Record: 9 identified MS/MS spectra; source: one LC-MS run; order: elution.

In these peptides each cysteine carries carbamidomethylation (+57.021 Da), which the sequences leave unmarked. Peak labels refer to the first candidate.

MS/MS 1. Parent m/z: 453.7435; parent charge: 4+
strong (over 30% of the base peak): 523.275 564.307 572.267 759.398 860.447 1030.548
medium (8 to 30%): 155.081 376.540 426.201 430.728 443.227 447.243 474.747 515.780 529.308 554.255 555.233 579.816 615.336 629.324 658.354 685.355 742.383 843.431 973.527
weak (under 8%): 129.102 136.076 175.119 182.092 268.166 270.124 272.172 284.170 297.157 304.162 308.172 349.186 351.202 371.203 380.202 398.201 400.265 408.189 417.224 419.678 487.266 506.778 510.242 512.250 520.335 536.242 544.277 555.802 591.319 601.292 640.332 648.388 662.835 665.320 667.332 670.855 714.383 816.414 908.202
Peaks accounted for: [(175.119, "y_1"), (272.172, "y_2"), (400.265, "y_3"), (529.308, "y_4"), (658.354, "y_5"), (759.398, "y_6"), (380.202, "y_6²⁺"), (860.447, "y_7"), (430.728, "y_7²⁺"), (973.527, "y_8"), (487.266, "y_8²⁺"), (1030.548, "y_9"), (515.780, "y_9²⁺"), (564.307, "y_10²⁺"), (376.540, "y_10³⁺"), (443.227, "b_4"), (572.267, "b_5"), (685.355, "b_6"), (371.203, "y_6-H2O²⁺"), (843.431, "y_7-NH3"), (506.778, "y_9-H2O²⁺"), (297.157, "b_3-H2O"), (426.201, "b_4-NH3"), (554.255, "b_5-H2O"), (155.081, "int. PG"), (268.166, "int. LPG")]
Assignment: KGEQELPGLTTEEKPR
Est. probability: 0.99

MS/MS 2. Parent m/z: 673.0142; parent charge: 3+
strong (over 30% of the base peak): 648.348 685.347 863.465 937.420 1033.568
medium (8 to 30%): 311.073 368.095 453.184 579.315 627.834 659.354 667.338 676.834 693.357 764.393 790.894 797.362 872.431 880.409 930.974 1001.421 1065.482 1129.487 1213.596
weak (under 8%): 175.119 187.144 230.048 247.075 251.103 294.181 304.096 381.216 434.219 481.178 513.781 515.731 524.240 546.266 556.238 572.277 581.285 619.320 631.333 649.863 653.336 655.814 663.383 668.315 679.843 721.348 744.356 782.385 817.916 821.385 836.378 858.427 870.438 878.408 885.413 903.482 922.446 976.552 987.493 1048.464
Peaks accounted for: [(175.119, "y_1"), (648.348, "y_5"), (878.408, "y_7"), (679.843, "y_11²⁺"), (817.916, "y_13²⁺"), (930.974, "y_15²⁺"), (546.266, "b_4"), (659.354, "b_5"), (870.438, "b_7"), (513.781, "b_8²⁺"), (627.834, "b_10²⁺"), (685.347, "b_11²⁺"), (790.894, "b_13²⁺"), (872.431, "b_14²⁺"), (922.446, "y_15-NH3²⁺"), (619.320, "b_10-NH3²⁺"), (676.834, "b_11-NH3²⁺"), (782.385, "b_13-NH3²⁺"), (667.338, "p-NH3³⁺")]
Assignment: RPEYIPNRIDDPNYVR
Est. probability: 0.99

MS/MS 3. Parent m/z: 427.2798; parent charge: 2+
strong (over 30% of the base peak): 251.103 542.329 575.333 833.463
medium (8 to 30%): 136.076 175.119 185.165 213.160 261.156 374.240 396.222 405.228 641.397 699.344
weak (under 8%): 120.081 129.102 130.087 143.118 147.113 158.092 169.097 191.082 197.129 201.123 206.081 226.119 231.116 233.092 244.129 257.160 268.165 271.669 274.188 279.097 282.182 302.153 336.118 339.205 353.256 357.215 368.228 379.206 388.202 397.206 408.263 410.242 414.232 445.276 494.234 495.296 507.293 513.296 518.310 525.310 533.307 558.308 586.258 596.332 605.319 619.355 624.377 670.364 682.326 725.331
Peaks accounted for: [(147.113, "y_1"), (261.156, "y_2"), (374.240, "y_3"), (445.276, "y_4"), (542.329, "y_5"), (271.669, "y_5²⁺"), (641.397, "y_6"), (213.160, "b_2"), (129.102, "y_1-H2O"), (130.087, "y_1-NH3"), (244.129, "y_2-NH3"), (357.215, "y_3-NH3"), (624.377, "y_6-NH3"), (185.165, "a_2"), (268.165, "int. VPA"), (282.182, "int. PAL"), (396.222, "int. PALN")]
Assignment: VLVPALNK
Est. probability: 0.99
Looks chimeric with: DYGIMVR/2 at m/z 427.22, with y_1 175.119, y_2 274.188, b_2 279.097, b_3 336.118, y_3 405.228, y_4 518.310, y_5 575.333

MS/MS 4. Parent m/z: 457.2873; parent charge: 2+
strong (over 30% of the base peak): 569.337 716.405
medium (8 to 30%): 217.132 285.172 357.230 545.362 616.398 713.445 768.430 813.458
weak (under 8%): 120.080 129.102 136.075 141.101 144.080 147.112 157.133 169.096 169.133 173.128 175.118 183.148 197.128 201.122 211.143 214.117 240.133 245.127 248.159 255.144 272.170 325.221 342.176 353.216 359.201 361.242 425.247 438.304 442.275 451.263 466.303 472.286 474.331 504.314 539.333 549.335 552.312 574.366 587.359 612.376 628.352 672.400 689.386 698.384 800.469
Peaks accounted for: [(147.112, "y_1"), (248.159, "y_2"), (361.242, "y_3"), (474.331, "y_4"), (545.362, "y_5"), (616.398, "y_6"), (713.445, "y_7"), (357.230, "y_7²⁺"), (201.122, "b_2"), (129.102, "y_1-H2O"), (173.128, "a_2"), (240.133, "int. PAA"), (353.216, "int. PAAL"), (466.303, "int. PAALL")]
Assignment: LSPAALLTK
Est. probability: 0.99
Looks chimeric with: VPFPLSPR/2 at m/z 456.77, with y_1 175.118, b_2 197.128, y_2 272.170, y_3 359.201, y_4 472.286, y_5 569.337, y_6 716.405, y_7 813.458

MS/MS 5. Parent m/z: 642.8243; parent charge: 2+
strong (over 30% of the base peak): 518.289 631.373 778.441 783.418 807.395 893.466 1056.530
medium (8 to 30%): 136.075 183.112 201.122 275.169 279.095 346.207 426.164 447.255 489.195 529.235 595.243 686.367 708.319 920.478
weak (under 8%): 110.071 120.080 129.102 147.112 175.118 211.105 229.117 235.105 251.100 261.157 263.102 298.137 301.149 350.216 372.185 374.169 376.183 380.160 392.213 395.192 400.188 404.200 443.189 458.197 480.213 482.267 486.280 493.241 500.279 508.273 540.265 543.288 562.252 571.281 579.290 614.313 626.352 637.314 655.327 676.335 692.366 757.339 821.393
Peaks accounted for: [(147.112, "y_1"), (275.169, "y_3"), (346.207, "y_4"), (447.255, "y_5"), (518.289, "y_6"), (631.373, "y_7"), (778.441, "y_8"), (893.466, "y_9"), (1056.530, "y_10"), (229.117, "b_2"), (129.102, "y_1-H2O"), (500.279, "y_6-H2O"), (211.105, "b_2-H2O"), (374.169, "b_3-H2O"), (489.195, "b_4-H2O"), (201.122, "a_2"), (235.105, "int. DF-CO"), (251.100, "int. YD-CO"), (261.157, "int. FL"), (263.102, "int. DF"), (279.095, "int. YD"), (301.149, "int. ATAG"), (376.183, "int. DFL"), (426.164, "int. YDF"), (120.080, "Imm-F"), (136.075, "Imm-Y")]
Assignment: EVYDFLATAGAK
Est. probability: 0.99

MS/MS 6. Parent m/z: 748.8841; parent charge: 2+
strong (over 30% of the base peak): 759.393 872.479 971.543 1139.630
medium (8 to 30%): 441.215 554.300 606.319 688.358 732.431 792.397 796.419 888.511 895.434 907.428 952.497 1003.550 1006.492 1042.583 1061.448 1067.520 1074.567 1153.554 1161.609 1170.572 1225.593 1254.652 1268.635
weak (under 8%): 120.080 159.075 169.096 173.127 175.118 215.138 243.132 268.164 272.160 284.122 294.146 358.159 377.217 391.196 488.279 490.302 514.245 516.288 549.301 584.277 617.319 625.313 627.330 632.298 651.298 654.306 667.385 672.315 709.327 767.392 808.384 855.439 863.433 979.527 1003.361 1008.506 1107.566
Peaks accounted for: [(294.146, "y_2"), (441.215, "y_3"), (554.300, "y_4"), (667.385, "y_5"), (796.419, "y_6"), (952.497, "y_8"), (1067.520, "y_9"), (1225.593, "y_11"), (159.075, "b_2"), (272.160, "b_3"), (377.217, "y_3-CH4SO"), (490.302, "y_4-CH4SO"), (732.431, "y_6-CH4SO"), (888.511, "y_8-CH4SO"), (1161.609, "y_11-CH4SO"), (584.277, "b_7-H2O"), (120.080, "Imm-F")]
Assignment: TGLSADGVELLFM[Oxidation]K
Est. probability: 0.90

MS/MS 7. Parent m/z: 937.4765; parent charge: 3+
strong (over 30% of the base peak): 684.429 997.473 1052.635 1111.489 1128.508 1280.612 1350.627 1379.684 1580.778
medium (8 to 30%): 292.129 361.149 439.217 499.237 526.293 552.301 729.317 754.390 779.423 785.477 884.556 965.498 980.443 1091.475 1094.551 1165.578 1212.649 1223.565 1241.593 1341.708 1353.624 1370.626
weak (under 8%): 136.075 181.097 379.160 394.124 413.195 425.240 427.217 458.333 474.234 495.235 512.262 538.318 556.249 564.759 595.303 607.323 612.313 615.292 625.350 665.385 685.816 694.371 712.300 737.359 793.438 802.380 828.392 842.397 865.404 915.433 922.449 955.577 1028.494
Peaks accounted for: [(458.333, "y_4"), (684.429, "y_6"), (785.477, "y_7"), (884.556, "y_8"), (955.577, "y_9"), (1052.635, "y_10"), (1212.649, "y_11"), (1341.708, "y_12"), (413.195, "b_3"), (512.262, "b_4"), (625.350, "b_5"), (754.390, "b_6"), (997.473, "b_8"), (499.237, "b_8²⁺"), (1128.508, "b_9"), (564.759, "b_9²⁺"), (1241.593, "b_10"), (1370.626, "b_11"), (685.816, "b_11²⁺"), (495.235, "b_4-NH3"), (607.323, "b_5-H2O"), (737.359, "b_6-NH3"), (865.404, "b_7-H2O"), (980.443, "b_8-NH3"), (1111.489, "b_9-NH3"), (556.249, "b_9-NH3²⁺"), (1223.565, "b_10-H2O"), (1353.624, "b_11-NH3"), (425.240, "int. PEVV"), (427.217, "int. VTPE")]
Assignment: QHFVLEENMLEVECPAVTPEVVLK
Est. probability: 0.99
Looks chimeric with: YQSIVDAEWNIIYEK/2 at m/z 935.96, with b_2 292.129, b_3 379.160, y_3 439.217, y_4 552.301, y_5 665.385, y_8 1094.551, y_10 1280.612, y_11 1379.684

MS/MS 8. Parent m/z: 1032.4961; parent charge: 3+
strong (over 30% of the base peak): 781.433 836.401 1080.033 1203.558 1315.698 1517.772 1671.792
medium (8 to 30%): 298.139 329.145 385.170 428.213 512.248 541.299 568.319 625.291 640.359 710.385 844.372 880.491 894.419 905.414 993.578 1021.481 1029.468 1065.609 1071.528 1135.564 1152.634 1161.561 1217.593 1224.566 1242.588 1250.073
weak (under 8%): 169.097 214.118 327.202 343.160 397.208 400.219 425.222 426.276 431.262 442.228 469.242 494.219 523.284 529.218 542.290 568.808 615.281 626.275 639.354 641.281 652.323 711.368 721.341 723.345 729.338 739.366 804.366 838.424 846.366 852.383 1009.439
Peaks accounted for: [(425.222, "y_3"), (512.248, "y_4"), (641.281, "y_5"), (804.366, "y_6"), (905.414, "y_7"), (1203.558, "y_10"), (723.345, "y_12²⁺"), (1671.792, "y_14"), (836.401, "y_14²⁺"), (1029.468, "y_18²⁺"), (1135.564, "y_20²⁺"), (1250.073, "y_22²⁺"), (711.368, "b_7"), (298.139, "int. PAE"), (329.145, "int. VND"), (343.160, "int. EVN"), (385.170, "int. SPAE"), (397.208, "int. PAEV"), (400.219, "int. GQIT"), (442.228, "int. VNDL"), (626.275, "int. PAEVND")]
Assignment: LSPAEVNDLVAEADPENKGQITYESFMK
Est. probability: 0.90

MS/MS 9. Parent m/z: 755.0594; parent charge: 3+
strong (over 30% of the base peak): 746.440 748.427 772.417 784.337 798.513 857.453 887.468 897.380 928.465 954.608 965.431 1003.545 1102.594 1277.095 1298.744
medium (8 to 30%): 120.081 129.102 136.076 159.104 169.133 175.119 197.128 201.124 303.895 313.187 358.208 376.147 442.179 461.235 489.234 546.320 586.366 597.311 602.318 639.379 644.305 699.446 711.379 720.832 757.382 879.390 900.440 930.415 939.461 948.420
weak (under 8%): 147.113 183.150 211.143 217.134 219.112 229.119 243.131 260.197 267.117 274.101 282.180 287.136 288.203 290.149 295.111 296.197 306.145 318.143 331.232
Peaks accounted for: [(147.113, "y_1"), (260.197, "y_2"), (331.232, "y_3"), (546.320, "y_5"), (746.440, "y_7"), (1003.545, "y_9"), (1102.594, "y_10"), (1298.744, "y_12"), (965.431, "b_9"), (129.102, "y_1-H2O"), (948.420, "b_9-NH3"), (287.136, "int. SQA"), (296.197, "int. VPV"), (313.187, "int. QAI"), (644.305, "int. PFNEGV"), (120.081, "Imm-F")]
Assignment: FSSPFNEGVPVVEQSISQAIK
Est. probability: 0.90

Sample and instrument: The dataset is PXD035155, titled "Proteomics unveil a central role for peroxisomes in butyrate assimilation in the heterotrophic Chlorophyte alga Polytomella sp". Derived from Polytomella sp. SAG 198.80. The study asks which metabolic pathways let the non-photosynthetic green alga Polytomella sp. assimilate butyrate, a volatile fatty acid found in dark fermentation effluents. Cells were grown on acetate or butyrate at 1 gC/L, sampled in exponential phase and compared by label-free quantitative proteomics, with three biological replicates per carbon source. The digestion used trypsin. Source instrument: Q Exactive HF.